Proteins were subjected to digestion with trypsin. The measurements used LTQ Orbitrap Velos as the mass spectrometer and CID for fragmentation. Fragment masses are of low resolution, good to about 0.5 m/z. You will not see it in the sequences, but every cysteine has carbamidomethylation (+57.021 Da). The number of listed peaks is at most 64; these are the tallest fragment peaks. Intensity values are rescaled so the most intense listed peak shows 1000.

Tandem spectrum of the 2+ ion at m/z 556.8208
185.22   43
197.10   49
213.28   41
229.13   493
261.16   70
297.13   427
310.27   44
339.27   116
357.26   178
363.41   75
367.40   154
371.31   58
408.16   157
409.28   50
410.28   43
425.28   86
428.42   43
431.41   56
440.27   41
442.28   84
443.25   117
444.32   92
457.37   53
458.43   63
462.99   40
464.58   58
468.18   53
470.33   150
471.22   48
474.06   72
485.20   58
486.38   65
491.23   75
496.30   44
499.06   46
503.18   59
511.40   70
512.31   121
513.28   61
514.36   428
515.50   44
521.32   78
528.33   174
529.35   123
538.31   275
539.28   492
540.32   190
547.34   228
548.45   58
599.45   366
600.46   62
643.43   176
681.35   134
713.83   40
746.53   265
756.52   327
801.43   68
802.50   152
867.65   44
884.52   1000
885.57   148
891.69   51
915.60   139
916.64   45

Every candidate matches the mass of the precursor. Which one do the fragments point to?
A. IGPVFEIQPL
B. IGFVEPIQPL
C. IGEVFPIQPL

A
Ion matches (b and y): 10 for A, 6 for B and 6 for C.

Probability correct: 99%
Marked peaks: {"y2": 229.13, "a4 or y3-H2O": 339.27, "y3": 357.26, "b4": 367.40, "y4": 470.33, "y4 isotope": 471.22, "a5": 486.38, "b5-H2O": 496.30, "b5": 514.36, "b5 isotope": 515.50, "y5": 599.45, "y5 isotope": 600.46, "b6": 643.43, "y6": 746.53, "b7": 756.52, "b8": 884.52, "b8 isotope": 885.57}